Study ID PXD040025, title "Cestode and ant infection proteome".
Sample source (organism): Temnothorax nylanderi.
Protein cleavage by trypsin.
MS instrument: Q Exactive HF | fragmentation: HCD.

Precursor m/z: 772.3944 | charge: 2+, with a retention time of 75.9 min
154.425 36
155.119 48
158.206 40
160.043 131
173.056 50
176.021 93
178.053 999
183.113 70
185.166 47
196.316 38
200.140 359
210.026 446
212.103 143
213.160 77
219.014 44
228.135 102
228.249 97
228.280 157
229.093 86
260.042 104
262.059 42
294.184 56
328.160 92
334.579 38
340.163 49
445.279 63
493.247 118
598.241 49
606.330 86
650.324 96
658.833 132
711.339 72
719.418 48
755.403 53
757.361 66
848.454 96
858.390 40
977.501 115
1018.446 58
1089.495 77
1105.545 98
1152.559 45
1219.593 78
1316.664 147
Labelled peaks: 493.247 y4; 606.330 y5; 719.418 y6; 848.454 y7; 977.501 y8; 1105.545 y9; 1219.593 y10; 1316.664 y11; 658.833 y11 2+; 228.135 b2; 650.324 y11-NH3 2+; 200.140 a2; 340.163 int. PNQ; 711.339 int. PNQEEL
Peptide: NLPNQEELINTMK
Estimated confidence: 99%
Mods: none | Molecular formula: C65H110N18O23S | Calculated monoisotopic mass: 1542.7712 Da | Error: +2.0 ppm | Matched intensity: 32% | Backbone bonds with an ion: 8 of 12 | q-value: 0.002 | Precursor neutral mass: 1542.774 Da | Termini: one end was not made by the enzyme | Order not fixed by the main ion series: N1-L2, N10-K13